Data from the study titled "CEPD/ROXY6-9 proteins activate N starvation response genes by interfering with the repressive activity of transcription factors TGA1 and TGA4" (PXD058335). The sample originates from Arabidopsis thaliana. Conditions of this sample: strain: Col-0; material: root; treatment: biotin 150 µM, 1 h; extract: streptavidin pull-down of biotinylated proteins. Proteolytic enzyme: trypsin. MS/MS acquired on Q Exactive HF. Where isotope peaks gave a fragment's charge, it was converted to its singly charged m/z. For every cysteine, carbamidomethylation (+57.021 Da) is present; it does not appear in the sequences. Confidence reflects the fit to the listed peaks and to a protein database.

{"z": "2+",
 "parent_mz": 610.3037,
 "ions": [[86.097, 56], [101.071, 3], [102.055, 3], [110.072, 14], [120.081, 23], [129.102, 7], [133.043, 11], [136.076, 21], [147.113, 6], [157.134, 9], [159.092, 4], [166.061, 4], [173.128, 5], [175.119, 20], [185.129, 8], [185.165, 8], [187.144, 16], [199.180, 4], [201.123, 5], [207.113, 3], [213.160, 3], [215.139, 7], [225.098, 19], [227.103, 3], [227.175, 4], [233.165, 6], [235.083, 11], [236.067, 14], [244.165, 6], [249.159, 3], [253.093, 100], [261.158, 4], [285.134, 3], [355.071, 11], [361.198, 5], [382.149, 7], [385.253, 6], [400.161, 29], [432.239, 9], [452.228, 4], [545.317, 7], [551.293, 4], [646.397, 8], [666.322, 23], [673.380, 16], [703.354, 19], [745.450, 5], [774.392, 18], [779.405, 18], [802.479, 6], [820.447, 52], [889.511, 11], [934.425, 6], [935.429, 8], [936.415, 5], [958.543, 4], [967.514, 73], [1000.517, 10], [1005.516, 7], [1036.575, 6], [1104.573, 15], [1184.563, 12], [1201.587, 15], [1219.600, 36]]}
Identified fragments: y1 (175.119), y2 (361.198), y3 (432.239), y4 (545.317), y5 (673.380), y6 (820.447), y7 (967.514), y8 (1104.573), b2 (253.093), b3 (400.161), b2-H2O (235.083), b3-H2O (382.149), a2 (225.098), prec (1219.600), int(LA-CO) (157.134), int(LA) (185.129), int(HF) (285.134), L/I immonium (86.097), Q immonium (101.071), H immonium (110.072), F immonium (120.081), W immonium (159.092)
Sequence: DHFFQLAWR [near certain]
Modified residues: none; Chemical formula: C59H78N16O13; Explained intensity: 60%; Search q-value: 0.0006; Neutral mass: 1218.593 Da